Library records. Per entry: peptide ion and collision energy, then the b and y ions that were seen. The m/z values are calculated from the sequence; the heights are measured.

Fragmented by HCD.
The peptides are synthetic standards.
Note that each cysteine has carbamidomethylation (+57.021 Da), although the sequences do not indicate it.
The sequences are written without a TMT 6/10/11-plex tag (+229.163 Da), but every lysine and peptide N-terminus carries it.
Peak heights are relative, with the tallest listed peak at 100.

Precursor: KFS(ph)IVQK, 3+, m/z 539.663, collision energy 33
252.67	2	y2++
294.22	44	b1++
302.21	4	y3++
367.75	59	b2++
376.28	61	y1
451.25	21	b3++
504.33	100	y2
557.33	52	b5++
587.43	7	b1
603.40	56	y3
621.36	12	b6++
716.49	38	y4
734.50	2	b2
883.49	3	y5

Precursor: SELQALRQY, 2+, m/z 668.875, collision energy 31
317.20	11	b1
446.24	33	b2
514.31	100	b7++
559.33	22	b3
578.34	33	b8++
650.36	11	y5
687.39	56	b4
758.42	67	b5
778.42	11	y6
871.51	33	b6
891.50	33	y7
1020.55	22	y8

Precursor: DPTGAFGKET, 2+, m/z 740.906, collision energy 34
345.20	100	b1
442.25	2	b2
543.30	5	b3
568.81	3	y9++
600.32	6	b4
606.37	4	y3
616.86	8	b8++
663.39	14	y4
671.36	9	b5
681.38	13	b9++
810.46	10	y5
818.42	6	b6
875.45	2	b7
881.49	4	y6
938.51	8	y7
1039.56	4	y8
1136.61	32	y9

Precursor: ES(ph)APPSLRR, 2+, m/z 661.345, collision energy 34
175.12	100	y1
331.22	14	y2
359.21	37	b1
526.21	8	b2
725.44	20	y6
796.48	10	y7
963.48	6	y8
1147.57	4	b8

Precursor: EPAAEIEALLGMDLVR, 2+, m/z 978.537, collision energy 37
175.12	29	y1
274.19	4	y2
359.21	100	b1
387.27	55	y3
456.27	5	b2
502.30	6	y4
527.30	14	b3
598.34	12	b4
690.36	10	y6
727.38	25	b5
803.44	12	y7
840.47	10	b6
916.53	11	y8
969.51	26	b7
987.57	24	y9
1040.55	16	b8
1116.61	22	y10
1153.63	10	b9
1229.69	16	y11
1266.71	4	b10
1358.73	12	y12
1429.77	10	y13
1500.81	9	y14
1569.80	5	b13
1597.86	82	y15

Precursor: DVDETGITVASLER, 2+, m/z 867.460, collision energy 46
175.12	76	y1
304.16	8	y2
345.20	100	b1
417.25	5	y3
444.27	19	b2
504.28	7	y4
559.29	79	b3
575.31	7	y5
674.38	6	y6
688.34	31	b4
775.43	4	y7
789.38	20	b5
846.40	62	b6
888.51	1	y8
945.54	4	y9
959.49	13	b7
1046.58	4	y10
1060.54	5	b8
1175.63	7	y11
1290.65	1	y12
1389.72	3	y13

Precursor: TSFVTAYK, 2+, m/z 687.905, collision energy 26
331.22	46	b1
376.28	36	y1
418.25	27	b2
539.34	45	y2
565.32	27	b3
610.38	33	y3
664.39	59	b4
711.42	100	y4
765.43	27	b5
810.49	35	y5
836.47	37	b6
957.56	28	y6
999.53	31	b7
1044.59	41	y7

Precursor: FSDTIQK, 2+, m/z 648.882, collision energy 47
376.28	43	y1
377.24	36	b1
464.27	16	b2
504.33	28	y2
579.30	100	b3
617.42	7	y3
680.35	32	b4
718.47	7	y4
793.43	6	b5
833.49	2	y5
920.53	3	y6
921.49	3	b6

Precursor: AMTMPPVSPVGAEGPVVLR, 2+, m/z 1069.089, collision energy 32
175.12	10	y1
288.20	1	y2
301.21	24	b1
387.27	2	y3
432.25	24	b2
533.30	67	b3
583.39	2	y5
640.41	25	y6
664.34	74	b4
688.90	2	y14++
737.42	28	y15++
761.39	5	b5
769.46	2	y7
840.49	4	y8
897.52	7	y9
957.51	9	b7
996.58	2	y10
1044.54	10	b8
1093.64	21	y11
1180.67	17	y12
1240.66	2	b10
1279.74	4	y13
1368.72	2	b12
1376.79	22	y14
1473.84	100	y15
1497.76	3	b13
1554.79	2	b14
1604.88	11	y16
1705.93	8	y17
1836.97	6	y18

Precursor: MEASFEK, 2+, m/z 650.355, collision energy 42
361.21	38	b1
376.28	100	y1
490.25	77	b2
505.32	25	y2
561.29	42	b3
648.32	42	b4
652.39	15	y3
739.42	20	y4
795.39	12	b5
810.46	18	y5
924.43	19	b6
939.50	16	y6

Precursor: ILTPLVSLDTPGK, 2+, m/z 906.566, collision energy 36
343.25	71	b1
376.28	17	y1
433.30	5	y2
456.34	74	b2
530.35	100	y3
557.39	88	b3
628.38	1	y10++
631.40	82	y4
654.44	1	b4
746.42	19	y5
767.52	25	b5
859.51	11	y6
866.59	18	b6
946.54	34	y7
953.62	9	b7
1045.61	12	y8
1066.71	2	b8
1158.69	3	y9
1181.73	22	b9
1255.75	49	y10
1282.78	7	b10
1356.79	11	y11
1436.86	1	b12
1469.88	11	y12

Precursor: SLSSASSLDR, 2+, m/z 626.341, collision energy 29
175.12	100	y1
317.20	18	b1
430.29	11	b2
490.26	2	y4
517.32	9	b3
604.35	8	b4
648.33	3	y6
675.39	13	b5
735.36	6	y7
762.42	13	b6
822.40	20	y8
849.45	15	b7
935.48	17	y9
962.54	10	b8
1077.56	92	b9